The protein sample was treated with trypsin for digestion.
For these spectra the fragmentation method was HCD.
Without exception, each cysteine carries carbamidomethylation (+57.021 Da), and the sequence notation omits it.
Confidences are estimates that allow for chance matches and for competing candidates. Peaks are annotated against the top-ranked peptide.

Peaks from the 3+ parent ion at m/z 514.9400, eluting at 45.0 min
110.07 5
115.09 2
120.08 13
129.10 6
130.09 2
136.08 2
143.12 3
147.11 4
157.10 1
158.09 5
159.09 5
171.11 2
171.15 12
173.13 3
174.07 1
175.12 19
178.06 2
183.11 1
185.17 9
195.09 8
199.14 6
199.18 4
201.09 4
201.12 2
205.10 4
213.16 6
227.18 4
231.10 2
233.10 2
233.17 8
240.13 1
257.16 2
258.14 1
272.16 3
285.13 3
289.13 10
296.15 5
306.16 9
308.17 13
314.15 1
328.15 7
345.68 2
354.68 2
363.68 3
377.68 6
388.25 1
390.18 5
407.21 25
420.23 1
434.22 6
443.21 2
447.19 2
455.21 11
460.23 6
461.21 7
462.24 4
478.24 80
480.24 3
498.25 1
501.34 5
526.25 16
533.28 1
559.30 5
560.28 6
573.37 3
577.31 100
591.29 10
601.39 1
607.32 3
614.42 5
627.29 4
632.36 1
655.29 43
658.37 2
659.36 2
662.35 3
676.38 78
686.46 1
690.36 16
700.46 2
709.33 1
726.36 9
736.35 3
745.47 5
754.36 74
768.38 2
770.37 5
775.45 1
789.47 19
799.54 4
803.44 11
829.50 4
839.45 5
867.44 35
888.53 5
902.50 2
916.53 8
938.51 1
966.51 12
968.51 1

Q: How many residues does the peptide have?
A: Its length is 14 residues.

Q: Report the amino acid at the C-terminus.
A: R, that is, arginine.

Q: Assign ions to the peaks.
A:
- y1 +R, 175.12
- y2 +M, 306.16
- y3 +T, 407.21
- y4 +A, 478.24
- y5 +V, 577.31
- y6 +V, 676.38
- y7 +I, 789.47
- y8 +V, 888.53
- b2 +GH, 195.09
- b3 +L, 308.17
- b4 +M(ox), 455.21
- b5 +A, 526.25
- b6 +E, 655.29
- b6^2, 328.15
- b7 +V, 754.36
- b7^2, 377.68
- b8 +I, 867.44
- b8^2, 434.22
- b9 +V, 966.51
- y1-NH3, 158.09
- y2-NH3, 289.13
- y3-NH3, 390.18
- y4-H2O, 460.23
- y5-H2O, 559.30
- y6-H2O, 658.37
- y6-NH3, 659.36
- b5-CH4SO, 462.24
- b6-CH4SO, 591.29
- b7-CH4SO, 690.36
- b7-H2O, 736.35
- b8-CH4SO, 803.44
- b9-CH4SO, 902.50
- a5, 498.25
- a6, 627.29
- a7, 726.36
- a8, 839.45
- a9, 938.51
- int VA-CO, 143.12
- int VA, 171.11
- int VV-CO, 171.15
- int VI-CO, 185.17
- int VV, 199.14
- int AE, 201.09
- int TM-CO, 205.10
- int VI, 213.16
- int TM, 233.10
- int VAT, 272.16
- int M(ox)AEV, 447.19
- immonium H, 110.07

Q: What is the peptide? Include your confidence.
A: GHLM(ox)AEVIVVATMR (confidence 90%)